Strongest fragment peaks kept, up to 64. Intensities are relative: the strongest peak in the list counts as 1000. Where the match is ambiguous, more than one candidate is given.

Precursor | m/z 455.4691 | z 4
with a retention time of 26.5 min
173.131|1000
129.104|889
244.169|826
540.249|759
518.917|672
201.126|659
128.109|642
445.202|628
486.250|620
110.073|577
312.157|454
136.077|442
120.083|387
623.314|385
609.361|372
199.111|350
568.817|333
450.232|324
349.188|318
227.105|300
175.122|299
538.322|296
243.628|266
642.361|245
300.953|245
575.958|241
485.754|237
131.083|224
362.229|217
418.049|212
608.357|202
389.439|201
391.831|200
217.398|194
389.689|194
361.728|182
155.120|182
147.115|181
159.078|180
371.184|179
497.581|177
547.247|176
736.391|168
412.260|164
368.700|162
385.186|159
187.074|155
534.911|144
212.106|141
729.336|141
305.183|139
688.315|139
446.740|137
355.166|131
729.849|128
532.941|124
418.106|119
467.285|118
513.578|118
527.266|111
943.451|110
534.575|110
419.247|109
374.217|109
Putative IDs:
#1 VTPEQM[Oxidation]M[Oxidation]AYIHHSSR: 99%
PTMs: oxidation on M6 and oxidation on M7
Formula: C76H119N23O25S2
Monoisotopic mass: 1817.8189 Da
Precursor error: +15.6 ppm
Share of listed intensity explained: 37%
Cleavages seen: 8 of 14
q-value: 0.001
Measured neutral mass: 1817.847 Da
Peak annotations: H immonium at 110.073, Y immonium at 136.077, a2 at 173.131, y1 at 175.122, b2 at 201.126, y4 2+ at 243.628, y5 2+ at 312.157, y3 at 349.188, internal PEQ at 355.166, y6 2+ at 368.700, y7 2+ at 450.232, y8 2+ at 485.754, y4 at 486.250, y13 3+ at 540.249, y5 at 623.314, y11-NH3 2+ at 688.315, y6 at 736.391

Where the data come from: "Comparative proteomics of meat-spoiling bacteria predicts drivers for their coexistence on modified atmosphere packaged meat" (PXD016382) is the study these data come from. Digestion protease: trypsin. The measurements used Q Exactive HF-X as the mass spectrometer and HCD for fragmentation.